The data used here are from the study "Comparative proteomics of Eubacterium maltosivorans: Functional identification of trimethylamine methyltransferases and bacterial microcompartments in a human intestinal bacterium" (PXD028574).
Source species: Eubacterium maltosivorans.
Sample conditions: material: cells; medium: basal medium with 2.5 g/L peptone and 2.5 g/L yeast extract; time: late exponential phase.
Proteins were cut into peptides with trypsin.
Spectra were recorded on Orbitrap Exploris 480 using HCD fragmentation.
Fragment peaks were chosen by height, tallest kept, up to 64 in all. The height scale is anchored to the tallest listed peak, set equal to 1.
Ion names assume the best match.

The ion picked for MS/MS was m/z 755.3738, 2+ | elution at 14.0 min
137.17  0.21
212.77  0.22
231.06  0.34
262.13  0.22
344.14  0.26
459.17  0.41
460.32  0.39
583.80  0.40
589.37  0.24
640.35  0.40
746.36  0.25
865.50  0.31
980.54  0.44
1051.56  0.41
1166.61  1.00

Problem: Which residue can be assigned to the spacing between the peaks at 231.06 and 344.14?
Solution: Subtraction gives 113.08, which matches the residue mass of leucine or isoleucine (L/I) (113.08).

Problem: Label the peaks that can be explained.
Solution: 460.32 [y4] | 589.37 [y5] | 980.54 [y8] | 1166.61 [y10] | 583.80 [y10(2+)] | 640.35 [y11(2+)] | 231.06 [b2] | 344.14 [b3] | 459.17 [b4]

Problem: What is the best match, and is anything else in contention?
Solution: DDIDADYLEGKKK, near certain

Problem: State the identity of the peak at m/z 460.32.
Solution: m/z 460.32, ion y4, the last 4 residues (GKKK), charge 1+.

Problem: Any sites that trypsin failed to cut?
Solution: It contains 2, located after K11 and K12.

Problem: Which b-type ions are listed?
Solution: b2, b3 and b4.

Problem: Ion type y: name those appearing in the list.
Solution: y4, y5, y8, y10 and y11.